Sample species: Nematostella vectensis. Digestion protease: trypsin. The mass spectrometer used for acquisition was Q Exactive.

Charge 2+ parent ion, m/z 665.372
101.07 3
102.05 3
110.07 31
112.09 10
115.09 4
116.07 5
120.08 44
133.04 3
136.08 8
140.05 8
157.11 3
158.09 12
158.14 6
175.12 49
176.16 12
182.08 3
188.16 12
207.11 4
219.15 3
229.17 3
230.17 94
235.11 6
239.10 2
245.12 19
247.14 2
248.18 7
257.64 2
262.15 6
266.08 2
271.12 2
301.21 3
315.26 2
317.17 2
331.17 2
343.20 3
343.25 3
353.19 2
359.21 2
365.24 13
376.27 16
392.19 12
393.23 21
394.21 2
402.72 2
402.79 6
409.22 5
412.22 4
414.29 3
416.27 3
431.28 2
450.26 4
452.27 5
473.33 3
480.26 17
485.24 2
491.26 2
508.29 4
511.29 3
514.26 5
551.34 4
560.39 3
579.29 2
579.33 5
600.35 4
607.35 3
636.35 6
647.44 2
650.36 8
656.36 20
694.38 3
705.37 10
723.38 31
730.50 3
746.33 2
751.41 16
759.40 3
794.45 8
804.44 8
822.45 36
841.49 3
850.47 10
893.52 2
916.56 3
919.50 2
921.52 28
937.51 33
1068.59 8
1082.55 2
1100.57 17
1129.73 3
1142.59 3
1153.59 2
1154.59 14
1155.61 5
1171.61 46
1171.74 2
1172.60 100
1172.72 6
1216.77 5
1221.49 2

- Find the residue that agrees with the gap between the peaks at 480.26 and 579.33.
  Gap: 99.07 | Match: valine (V) | Residue mass: 99.07

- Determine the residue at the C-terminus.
  R (arginine).

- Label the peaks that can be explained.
  175.12 -> y1 +R | 262.15 -> y2 +S | 409.22 -> y3 +F | 508.29 -> y4 +V | 607.35 -> y5 +V | 694.38 -> y6 +S | 751.41 -> y7 +G | 850.47 -> y8 +V | 937.51 -> y9 +S | 393.23 -> b1 +(tmt)-Y | 480.26 -> b2 +S | 579.33 -> b3 +V | 636.35 -> b4 +G | 723.38 -> b5 +S | 822.45 -> b6 +V | 921.52 -> b7 +V | 1068.59 -> b8 +F | 1155.61 -> b9 +S | 157.11 -> y1-H2O | 158.09 -> y1-NH3 | 245.12 -> y2-NH3 | 392.19 -> y3-NH3 | 491.26 -> y4-NH3 | 919.50 -> y9-H2O | 705.37 -> b5-H2O | 804.44 -> b6-H2O | 365.24 -> a1 | 452.27 -> a2 | 551.34 -> a3 | 794.45 -> a6 | 893.52 -> a7 | 656.36 -> precursor-H2O++ | 207.11 -> internal FS-CO | 219.15 -> internal VF-CO | 235.11 -> internal FS | 247.14 -> internal VF | 343.20 -> internal VGSV | 112.09 -> Imm-R-NH3 | 120.08 -> Imm-F | 136.08 -> Imm-Y | 230.17 -> tag ion

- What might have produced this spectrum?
  1. (tmt)-YSVGSVVFSR [almost certain]